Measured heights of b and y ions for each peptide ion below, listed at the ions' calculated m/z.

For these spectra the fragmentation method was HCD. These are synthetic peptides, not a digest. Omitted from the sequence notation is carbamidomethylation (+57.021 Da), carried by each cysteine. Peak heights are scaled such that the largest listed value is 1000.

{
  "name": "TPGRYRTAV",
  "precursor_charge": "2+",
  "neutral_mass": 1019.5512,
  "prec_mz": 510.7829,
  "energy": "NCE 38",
  "mzs": [118.086, 189.123, 199.108, 256.129, 366.201, 411.733, 412.230, 416.725, 446.272, 452.243, 460.259, 609.336, 731.395, 822.458, 903.480],
  "intensities": [380, 247, 158, 38, 316, 96, 134, 195, 109, 1000, 710, 591, 37, 69, 220],
  "ann": ["y1", "y2", "b2", "b3", "b6^2", "y7^2", "b4", "b7^2", "y4", "b8^2", "y8^2", "y5", "b6", "y7", "b8"]
}

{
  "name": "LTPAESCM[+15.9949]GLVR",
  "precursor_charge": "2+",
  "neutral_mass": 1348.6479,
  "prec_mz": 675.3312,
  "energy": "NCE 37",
  "mzs": [175.119, 215.139, 274.187, 376.183, 387.271, 419.699, 444.293, 519.739, 568.265, 591.328, 618.789, 751.359, 838.391, 967.434, 1038.471, 1135.523],
  "intensities": [632, 354, 152, 39, 58, 60, 300, 37, 776, 161, 39, 236, 767, 870, 1000, 360],
  "ann": ["y1", "b2", "y2", "y6^2", "y3", "y7^2", "y4", "y9^2", "y10^2", "y5", "y11^2", "y6", "y7", "y8", "y9", "y10"]
}

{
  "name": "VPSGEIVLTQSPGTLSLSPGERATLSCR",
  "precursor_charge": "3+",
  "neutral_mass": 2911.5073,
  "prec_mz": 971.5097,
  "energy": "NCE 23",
  "mzs": [175.119, 197.128, 284.160, 341.182, 432.229, 470.225, 573.788, 583.309, 617.304, 673.846, 682.377, 717.362, 773.904, 795.461, 824.428, 852.939, 896.509, 901.465, 944.981, 1009.010, 1024.567, 1059.534, 1111.599, 1116.076, 1165.610, 1222.152, 1286.674, 1315.184, 1358.700, 1407.227],
  "intensities": [11, 98, 46, 31, 23, 239, 48, 521, 64, 15, 384, 43, 26, 221, 12, 32, 51, 576, 708, 486, 84, 1000, 75, 999, 768, 248, 42, 72, 227, 10],
  "ann": ["y1", "b2", "b3", "b4", "y7^2", "b5", "y10^2", "b6", "y11^2", "y12^2", "b7", "y13^2", "y14^2", "b8", "y15^2", "y16^2", "b9", "y17^2", "y18^2", "y19^2", "b10", "y20^2", "b11", "y21^2", "y22^2", "y23^2", "y24^2", "y25^2", "y26^2", "y27^2"]
}

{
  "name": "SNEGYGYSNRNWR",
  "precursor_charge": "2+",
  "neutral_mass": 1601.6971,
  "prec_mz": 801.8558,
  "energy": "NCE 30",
  "mzs": [175.119, 202.082, 331.125, 361.198, 388.146, 475.241, 498.244, 526.755, 636.797, 701.318, 1128.470, 1242.513, 1428.593],
  "intensities": [378, 241, 133, 94, 118, 122, 72, 107, 1000, 91, 108, 93, 135],
  "ann": ["y1", "b2", "b3", "y2", "b4", "y3", "y7^2", "y8^2", "y10^2", "y11^2", "b10", "b11", "b12"]
}

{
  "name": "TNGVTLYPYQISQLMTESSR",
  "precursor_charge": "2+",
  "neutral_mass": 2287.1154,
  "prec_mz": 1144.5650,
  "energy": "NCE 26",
  "mzs": [273.119, 349.183, 372.188, 473.235, 579.273, 586.320, 710.314, 749.383, 770.377, 823.398, 851.909, 951.456, 958.975, 1038.488, 1151.573, 1279.631, 1539.747, 1702.811],
  "intensities": [39, 51, 53, 36, 53, 145, 53, 276, 122, 33, 144, 40, 36, 179, 101, 39, 1000, 100],
  "ann": ["b3", "y3", "b4", "b5", "y5", "b6", "y6", "b7", "y13^2", "y7", "y14^2", "y8", "y16^2", "y9", "y10", "y11", "y13", "y14"]
}